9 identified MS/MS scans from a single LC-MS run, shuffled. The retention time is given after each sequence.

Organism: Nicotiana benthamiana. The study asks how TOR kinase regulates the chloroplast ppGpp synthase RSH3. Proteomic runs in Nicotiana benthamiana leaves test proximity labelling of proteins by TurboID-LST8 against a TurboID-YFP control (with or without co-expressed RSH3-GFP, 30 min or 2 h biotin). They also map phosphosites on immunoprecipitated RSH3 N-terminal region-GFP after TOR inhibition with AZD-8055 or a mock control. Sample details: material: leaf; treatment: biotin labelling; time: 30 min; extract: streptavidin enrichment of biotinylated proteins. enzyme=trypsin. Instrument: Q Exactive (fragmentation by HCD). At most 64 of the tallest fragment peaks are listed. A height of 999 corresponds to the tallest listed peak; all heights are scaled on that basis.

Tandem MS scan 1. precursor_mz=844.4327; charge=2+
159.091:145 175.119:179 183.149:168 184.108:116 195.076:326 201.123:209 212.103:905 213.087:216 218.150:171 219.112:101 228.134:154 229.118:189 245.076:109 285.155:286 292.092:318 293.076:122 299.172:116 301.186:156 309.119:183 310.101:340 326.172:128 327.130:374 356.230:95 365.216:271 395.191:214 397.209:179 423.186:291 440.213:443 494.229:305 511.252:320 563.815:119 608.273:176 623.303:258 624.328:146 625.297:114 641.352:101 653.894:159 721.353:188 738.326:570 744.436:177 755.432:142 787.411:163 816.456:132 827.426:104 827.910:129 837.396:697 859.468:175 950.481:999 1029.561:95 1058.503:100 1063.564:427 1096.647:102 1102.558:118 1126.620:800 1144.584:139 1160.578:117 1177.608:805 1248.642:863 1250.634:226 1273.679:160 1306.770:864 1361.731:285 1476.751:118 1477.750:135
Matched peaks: 950.481: y8 | 212.103: b2 | 1248.642: y11 | 1177.608: y10 | 837.396: y7 | 738.326: y6 | 440.213: b4 | 1063.564: y9 | 327.130: b3 | 310.101: b3-NH3 | 195.076: b2-NH3 | 511.252: b5 | 494.229: b5-NH3 | 423.186: b4-NH3 | 1361.731: y12 | 365.216: y3 | 623.303: y5 | 213.087: internal PD | 201.123: y2-NH3 | 229.118: internal DL | 721.353: b7-NH3 | 309.119: b3-H2O | 397.209: internal PDLA | 608.273: b6-NH3 | 218.150: y2 | 787.411: y14++ | 228.134: internal NL | 1477.750: y13 isotope | 326.172: internal PDL | 1476.751: y13 | 1160.578: y10-NH3 | 299.172: internal LAN | 184.108: a2 | 625.297: b6 | 245.076: internal DE | 219.112: internal FA
Leading candidate: NPDLANLLVDEEFAK (confident, 99%)
Retention time: 41.8 min

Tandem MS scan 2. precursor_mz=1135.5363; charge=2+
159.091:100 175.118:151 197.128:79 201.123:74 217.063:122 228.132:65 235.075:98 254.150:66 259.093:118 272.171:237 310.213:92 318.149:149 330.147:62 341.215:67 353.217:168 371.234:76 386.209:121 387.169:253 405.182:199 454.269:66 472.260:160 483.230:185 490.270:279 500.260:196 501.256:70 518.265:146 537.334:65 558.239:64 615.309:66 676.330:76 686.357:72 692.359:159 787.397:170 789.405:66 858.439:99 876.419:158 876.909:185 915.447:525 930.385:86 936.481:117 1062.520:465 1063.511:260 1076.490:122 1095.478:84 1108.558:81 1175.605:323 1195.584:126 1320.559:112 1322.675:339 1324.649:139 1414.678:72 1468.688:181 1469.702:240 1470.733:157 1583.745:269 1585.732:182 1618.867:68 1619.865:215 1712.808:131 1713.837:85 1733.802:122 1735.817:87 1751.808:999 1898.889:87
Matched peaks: 915.447: y9 | 1062.520: y10 | 1322.675: y12 | 1175.605: y11 | 272.171: y2 | 787.397: y7 | 175.118: y1 | 1712.808: y15 | 259.093: b2 | 858.439: y8 | 1898.889: y17 | 930.385: b8-H2O | 1095.478: b9 | 371.234: y3 | 686.357: y6 | 615.309: y5 | 558.239: b5
Leading candidate: EEIGEENFFLFGATADEVPR (confident, 99%)
Probably mixed in: GLM[Oxidation]SLPADGSESTAFIEDWVK (2+), giving 318.149: b3 | 405.182: b4 | 518.265: b5 | 676.330: y5 | 936.481: y7 | 1324.649: y11 | 1468.688: y13 | 1751.808: y16
Retention time: 46.2 min

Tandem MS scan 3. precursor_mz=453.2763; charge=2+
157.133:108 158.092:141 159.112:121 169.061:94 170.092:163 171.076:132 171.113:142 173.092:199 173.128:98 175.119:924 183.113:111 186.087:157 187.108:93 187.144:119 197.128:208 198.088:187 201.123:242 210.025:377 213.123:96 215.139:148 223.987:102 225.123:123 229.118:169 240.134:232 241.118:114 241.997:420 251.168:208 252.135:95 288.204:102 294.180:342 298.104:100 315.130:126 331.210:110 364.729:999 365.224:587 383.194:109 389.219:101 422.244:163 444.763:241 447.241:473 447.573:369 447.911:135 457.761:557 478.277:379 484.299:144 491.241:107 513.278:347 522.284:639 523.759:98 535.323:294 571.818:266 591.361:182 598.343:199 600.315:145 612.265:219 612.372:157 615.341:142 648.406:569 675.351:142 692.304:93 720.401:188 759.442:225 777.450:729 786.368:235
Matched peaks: 777.450: y7 | 365.224: y3 | 648.406: y6 | 294.180: y2 | 535.323: y5 | 444.763: prec-NH3++ | 240.134: b2-H2O | 759.442: b7 | 612.372: b6 | 241.118: b2-NH3 | 389.219: internal GLAF
Leading candidate: KELGLAFK (confident, 99%)
Retention time: 20.7 min

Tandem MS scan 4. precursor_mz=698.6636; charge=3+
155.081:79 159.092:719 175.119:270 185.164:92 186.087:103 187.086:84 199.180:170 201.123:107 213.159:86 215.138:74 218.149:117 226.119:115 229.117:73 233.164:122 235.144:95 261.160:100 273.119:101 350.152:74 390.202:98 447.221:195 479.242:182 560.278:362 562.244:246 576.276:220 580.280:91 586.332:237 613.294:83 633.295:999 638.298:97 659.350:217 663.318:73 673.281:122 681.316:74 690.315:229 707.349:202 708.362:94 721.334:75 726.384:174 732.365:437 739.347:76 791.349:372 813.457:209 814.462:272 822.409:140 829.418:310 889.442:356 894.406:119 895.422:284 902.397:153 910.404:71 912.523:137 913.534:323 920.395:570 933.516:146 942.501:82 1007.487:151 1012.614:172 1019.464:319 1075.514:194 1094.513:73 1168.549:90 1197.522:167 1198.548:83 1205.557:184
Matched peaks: 159.092: imm(W) | 920.395: y9 | 791.349: y8 | 889.442: b8 | 1019.464: y10 | 562.244: y6 | 690.315: y7 | 447.221: y5 | 1075.514: b9 | 1205.557: y11 | 726.384: b7 | 902.397: y9-H2O | 673.281: y7-NH3 | 218.149: y2 | 201.123: y2-NH3 | 273.119: y6-NH3++ | 390.202: y4 | 708.362: b7-H2O | 187.086: y4-NH3++ | 613.294: b6
Leading candidate: ADKPSNLYWVETQDGGDAK (confident, 99%)
Retention time: 25.3 min

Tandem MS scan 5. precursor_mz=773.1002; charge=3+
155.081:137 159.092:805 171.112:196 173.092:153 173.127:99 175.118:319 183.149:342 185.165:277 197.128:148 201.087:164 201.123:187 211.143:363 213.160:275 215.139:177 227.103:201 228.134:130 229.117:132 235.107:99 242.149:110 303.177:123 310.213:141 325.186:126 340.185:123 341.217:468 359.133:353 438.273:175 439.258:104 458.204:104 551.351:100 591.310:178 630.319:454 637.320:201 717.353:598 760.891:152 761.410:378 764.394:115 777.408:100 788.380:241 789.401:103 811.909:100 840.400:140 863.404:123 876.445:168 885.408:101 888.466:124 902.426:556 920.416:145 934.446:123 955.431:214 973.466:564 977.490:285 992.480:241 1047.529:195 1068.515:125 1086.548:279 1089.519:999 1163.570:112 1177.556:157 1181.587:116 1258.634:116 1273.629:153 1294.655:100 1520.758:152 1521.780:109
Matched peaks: 717.353: y6 | 973.466: y9 | 902.426: y8 | 341.217: b3 | 630.319: y5 | 175.118: y1 | 1086.548: y10 | 185.165: a2 | 213.160: b2 | 788.380: y7 | 438.273: b4 | 310.213: internal IPV | 228.134: internal VGA | 325.186: internal VQP | 303.177: y2 | 1258.634: y12 | 242.149: internal GAL | 885.408: y8-NH3 | 777.408: y16-NH3++ | 551.351: b5
Leading candidate: IVQPIPVGALATALANASPTEQR (confident, 99%)
Retention time: 45.2 min

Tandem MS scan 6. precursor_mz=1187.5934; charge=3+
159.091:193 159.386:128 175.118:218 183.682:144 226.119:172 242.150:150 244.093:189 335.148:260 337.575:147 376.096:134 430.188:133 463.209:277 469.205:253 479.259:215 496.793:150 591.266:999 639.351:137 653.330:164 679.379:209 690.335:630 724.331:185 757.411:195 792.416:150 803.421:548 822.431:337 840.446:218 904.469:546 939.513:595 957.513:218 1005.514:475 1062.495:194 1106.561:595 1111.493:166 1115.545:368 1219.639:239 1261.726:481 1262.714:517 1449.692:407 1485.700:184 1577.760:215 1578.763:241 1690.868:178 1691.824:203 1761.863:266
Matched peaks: 591.266: y4 | 690.335: y5 | 939.513: b9-H2O | 1106.561: y9 | 803.421: y6 | 904.469: y7 | 1005.514: y8 | 1449.692: y12 | 1115.545: y19++ | 463.209: y3 | 1761.863: y15 | 335.148: y2 | 469.205: internal PQQD | 1578.763: y13 isotope | 1219.639: y10 | 840.446: b8-H2O | 175.118: y1 | 957.513: b9 | 1577.760: y13 | 757.411: b7 | 244.093: internal QD | 1690.868: y14 | 226.119: internal PQ | 242.150: internal LQ | 430.188: b4
Leading candidate: NSVELLTTVLSSSPQQDALQDDLTTTLVQQC[Carbamidomethyl]R (confident, 99%)
Retention time: 50.7 min

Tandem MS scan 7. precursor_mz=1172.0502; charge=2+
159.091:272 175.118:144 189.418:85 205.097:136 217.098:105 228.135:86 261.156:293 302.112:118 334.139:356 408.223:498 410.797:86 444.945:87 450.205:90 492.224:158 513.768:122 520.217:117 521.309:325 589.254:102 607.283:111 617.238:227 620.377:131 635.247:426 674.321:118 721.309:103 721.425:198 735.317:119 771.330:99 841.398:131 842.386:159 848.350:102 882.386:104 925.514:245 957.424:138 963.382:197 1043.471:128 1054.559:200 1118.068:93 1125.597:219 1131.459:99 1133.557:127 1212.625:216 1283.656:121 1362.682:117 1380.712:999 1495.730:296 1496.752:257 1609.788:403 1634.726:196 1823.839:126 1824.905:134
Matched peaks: 1380.712: y13 | 408.223: y3 | 635.247: b5 | 1609.788: y15 | 334.139: b3 | 521.309: y4 | 1495.730: y14 | 261.156: y2 | 159.091: imm(W) | 925.514: y8 | 617.238: b5-H2O | 1125.597: y10 | 1212.625: y11 | 1054.559: y9 | 721.425: y6 | 963.382: b8 | 492.224: a4 | 205.097: b2 | 620.377: y5 | 1283.656: y12 | 302.112: internal WD | 520.217: b4 | 848.350: b7 | 1131.459: b10
Leading candidate: FGEWDVNDPASAEGFTVIFNK (confident, 99%)
Retention time: 47.7 min

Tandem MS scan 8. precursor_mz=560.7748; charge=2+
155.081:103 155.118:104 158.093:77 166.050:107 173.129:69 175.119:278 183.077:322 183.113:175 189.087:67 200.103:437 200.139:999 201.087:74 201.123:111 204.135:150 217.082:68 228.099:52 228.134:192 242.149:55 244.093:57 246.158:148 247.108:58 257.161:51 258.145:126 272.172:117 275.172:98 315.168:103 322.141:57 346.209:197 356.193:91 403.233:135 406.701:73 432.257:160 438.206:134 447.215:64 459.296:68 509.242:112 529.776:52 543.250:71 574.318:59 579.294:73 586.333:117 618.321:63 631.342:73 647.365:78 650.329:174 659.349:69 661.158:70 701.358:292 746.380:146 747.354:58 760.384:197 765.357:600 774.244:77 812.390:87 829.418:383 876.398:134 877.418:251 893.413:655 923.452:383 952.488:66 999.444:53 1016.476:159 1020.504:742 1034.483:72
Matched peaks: 200.139: a2 | 893.413: y8 | 765.357: y7 | 829.418: y8-CH4SO | 701.358: y7-CH4SO | 175.119: y1 | 228.134: b2 | 650.329: y6 | 432.257: y4 | 246.158: y2 | 876.398: y8-NH3 | 438.206: y8-H2O++ | 258.145: internal SVA | 586.333: y6-CH4SO | 356.193: b3 | 158.093: y1-NH3 | 579.294: y5 | 447.215: y8++ | 747.354: y7-H2O
Leading candidate: NLQDAM[Oxidation]SVAR (confident, 99%)
Retention time: 14.2 min

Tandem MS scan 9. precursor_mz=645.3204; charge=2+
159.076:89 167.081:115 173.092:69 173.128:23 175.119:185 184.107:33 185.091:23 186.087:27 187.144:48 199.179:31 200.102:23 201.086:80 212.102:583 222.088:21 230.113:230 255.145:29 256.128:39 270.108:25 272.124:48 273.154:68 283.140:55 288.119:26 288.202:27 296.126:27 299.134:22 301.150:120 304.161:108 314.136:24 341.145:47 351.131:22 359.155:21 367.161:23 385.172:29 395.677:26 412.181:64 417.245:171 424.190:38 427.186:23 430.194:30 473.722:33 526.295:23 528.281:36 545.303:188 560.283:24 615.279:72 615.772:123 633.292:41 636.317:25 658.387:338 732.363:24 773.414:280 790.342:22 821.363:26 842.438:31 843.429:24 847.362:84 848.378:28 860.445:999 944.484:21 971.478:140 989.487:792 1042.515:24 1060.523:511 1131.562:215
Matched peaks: 860.445: y7 | 989.487: y8 | 212.102: b3-H2O | 1060.523: y9 | 658.387: y5 | 773.414: y6 | 230.113: b3 | 1131.562: y10 | 545.303: y4 | 175.119: y1 | 417.245: y3 | 971.478: y8-H2O | 301.150: b4 | 304.161: y2 | 159.076: b2 | 201.086: internal AE | 173.092: internal TA | 273.154: a4 | 412.181: b5-H2O | 283.140: b4-H2O | 272.124: internal AAE | 528.281: y4-NH3 | 842.438: y7-H2O | 430.194: b5 | 288.119: internal AES | 270.108: internal AES-H2O | 636.317: prec-H2O++ | 1042.515: y9-H2O | 359.155: internal AAES
Leading candidate: GTAAESDLQLER (confident, 99%)
Retention time: 18.8 min